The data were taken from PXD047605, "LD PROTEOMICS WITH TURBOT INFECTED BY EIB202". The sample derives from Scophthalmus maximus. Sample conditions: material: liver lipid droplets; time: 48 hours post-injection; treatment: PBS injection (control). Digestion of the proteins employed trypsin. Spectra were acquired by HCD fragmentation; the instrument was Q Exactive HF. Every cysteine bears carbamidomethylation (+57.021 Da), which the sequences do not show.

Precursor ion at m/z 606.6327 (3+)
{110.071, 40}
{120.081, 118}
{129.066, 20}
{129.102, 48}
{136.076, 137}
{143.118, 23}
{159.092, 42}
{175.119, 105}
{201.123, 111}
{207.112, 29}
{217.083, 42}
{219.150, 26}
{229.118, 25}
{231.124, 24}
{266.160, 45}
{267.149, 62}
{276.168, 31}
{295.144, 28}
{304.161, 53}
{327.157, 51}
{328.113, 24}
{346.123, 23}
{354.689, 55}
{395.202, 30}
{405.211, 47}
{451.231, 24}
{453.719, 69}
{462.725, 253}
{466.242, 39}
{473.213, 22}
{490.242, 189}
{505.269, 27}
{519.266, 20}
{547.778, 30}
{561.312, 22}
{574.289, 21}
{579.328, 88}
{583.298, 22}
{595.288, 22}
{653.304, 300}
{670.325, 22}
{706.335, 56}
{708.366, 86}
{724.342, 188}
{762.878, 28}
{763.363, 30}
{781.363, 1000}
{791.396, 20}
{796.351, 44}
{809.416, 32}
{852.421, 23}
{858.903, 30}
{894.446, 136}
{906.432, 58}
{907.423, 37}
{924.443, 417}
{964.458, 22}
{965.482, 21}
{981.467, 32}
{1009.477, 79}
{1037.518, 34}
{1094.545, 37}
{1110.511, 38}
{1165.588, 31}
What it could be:
1. KHEAIETDIGAYWER | 99%
Molecular formula: C81H120N22O26
Monoisotopic mass: 1816.8744 Da
Mass error: +1.0 ppm
Matched intensity: 87%
Cleavages seen: 13 of 14
Residues the ladder does not order: K1-H2
Peak labels: 110.071 is H immonium, 129.066 is int GA, 136.076 is Y immonium, 159.092 is W immonium, 175.119 is y1, 201.123 is int DI-CO, 217.083 is int TD, 229.118 is int DI, 266.160 is b2, 304.161 is y2, 327.157 is y4++, 328.113 is int ETD-H2O, 346.123 is int ETD, 354.689 is b6++, 395.202 is b3, 405.211 is b7++, 451.231 is int HEAI, 453.719 is b8-H2O++, 462.725 is b8++, 466.242 is b4, 473.213 is y3-NH3, 490.242 is y3, 519.266 is b9++, 547.778 is b10++, 561.312 is b5-H2O, 574.289 is b11-H2O++, 579.328 is b5, 583.298 is b11++, 653.304 is y4, 706.335 is y5-H2O, 708.366 is b6, 724.342 is y5, 763.363 is y6-H2O, 781.363 is y6, 791.396 is b7-H2O, 809.416 is b7, 894.446 is y7, 906.432 is b8-H2O, 907.423 is b8-NH3, 924.443 is b8, 1009.477 is y8, 1037.518 is b9, 1094.545 is b10, 1110.511 is y9, 1165.588 is b11